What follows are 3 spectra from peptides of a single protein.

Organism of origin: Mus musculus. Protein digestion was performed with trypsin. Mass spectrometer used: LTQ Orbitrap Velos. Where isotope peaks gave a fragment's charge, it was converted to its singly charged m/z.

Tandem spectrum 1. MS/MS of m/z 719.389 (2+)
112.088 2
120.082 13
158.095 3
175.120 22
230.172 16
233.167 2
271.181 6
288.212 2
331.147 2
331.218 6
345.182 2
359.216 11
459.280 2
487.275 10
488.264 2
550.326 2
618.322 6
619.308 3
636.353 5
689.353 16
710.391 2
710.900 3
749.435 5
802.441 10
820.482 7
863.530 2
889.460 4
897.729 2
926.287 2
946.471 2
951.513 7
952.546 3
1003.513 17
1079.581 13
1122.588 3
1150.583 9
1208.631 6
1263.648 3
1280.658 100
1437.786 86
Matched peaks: 175.120 -> y1, 636.353 -> y6, 749.435 -> y7, 820.482 -> y8, 951.513 -> y9, 1079.581 -> y10, 359.216 -> b1, 487.275 -> b2, 618.322 -> b3, 689.353 -> b4, 802.441 -> b5, 889.460 -> b6, 1003.513 -> b8, 1150.583 -> b9, 158.095 -> y1-NH3, 271.181 -> y2-NH3, 331.218 -> a1, 459.280 -> a2, 1122.588 -> a9, 710.391 -> prec-H2O^2, 1437.786 -> prec, 331.147 -> int(QMA), 112.088 -> imm R-NH3, 120.082 -> imm F, 230.172 -> intact tag
Peptide call: (+229.16)-EQMAISGGFIR
Confidence: confident

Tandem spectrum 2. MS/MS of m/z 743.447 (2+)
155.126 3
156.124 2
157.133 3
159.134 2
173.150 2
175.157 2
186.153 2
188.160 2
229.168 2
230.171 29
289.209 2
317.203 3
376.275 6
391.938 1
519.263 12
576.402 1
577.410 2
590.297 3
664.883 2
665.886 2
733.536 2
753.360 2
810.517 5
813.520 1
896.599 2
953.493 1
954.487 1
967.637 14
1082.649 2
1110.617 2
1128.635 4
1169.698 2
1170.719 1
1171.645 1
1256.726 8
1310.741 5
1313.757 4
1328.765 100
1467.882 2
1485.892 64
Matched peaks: 376.275 -> y1, 733.536 -> y2, 896.599 -> y3, 967.637 -> y4, 1082.649 -> y5, 1169.698 -> y6, 317.203 -> b1, 519.263 -> b3, 590.297 -> b4, 753.360 -> b5, 1110.617 -> b6, 289.209 -> a1, 1485.892 -> prec, 230.171 -> intact tag
Peptide call: (+229.16)-SSDAYK(+229.16)K(+229.16)
Confidence: confident

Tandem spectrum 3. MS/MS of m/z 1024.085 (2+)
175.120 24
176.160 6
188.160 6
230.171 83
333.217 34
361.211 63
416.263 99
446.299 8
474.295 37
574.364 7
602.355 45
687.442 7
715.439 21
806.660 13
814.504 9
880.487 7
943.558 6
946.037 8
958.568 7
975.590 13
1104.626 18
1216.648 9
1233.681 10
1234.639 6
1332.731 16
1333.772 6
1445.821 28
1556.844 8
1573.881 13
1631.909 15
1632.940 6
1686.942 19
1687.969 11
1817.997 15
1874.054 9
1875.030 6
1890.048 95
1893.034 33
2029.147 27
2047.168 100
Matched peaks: 175.120 -> y1, 416.263 -> y4, 975.590 -> y7, 1104.626 -> y8, 1233.681 -> y9, 1332.731 -> y10, 1445.821 -> y11, 1573.881 -> y12, 1686.942 -> y13, 361.211 -> b1, 474.295 -> b2, 602.355 -> b3, 715.439 -> b4, 814.504 -> b5, 943.558 -> b6, 1631.909 -> b10, 880.487 -> b12^2, 958.568 -> y7-NH3, 1216.648 -> y9-NH3, 1556.844 -> y12-NH3, 333.217 -> a1, 446.299 -> a2, 574.364 -> a3, 687.442 -> a4, 2047.168 -> prec, 230.171 -> intact tag
Peptide call: (+229.16)-MLQLVEESK(+229.16)DAGIR
Confidence: confident

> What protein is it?
Synaptosomal-associated protein 25 (Snap25, P60879).

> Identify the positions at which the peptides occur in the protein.
MLQLVEESKDAGIR (32-45), SSDAYKK (97-103), EQMAISGGFIR (125-135).

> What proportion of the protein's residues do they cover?
16% of the sequence (32 out of 206 residues).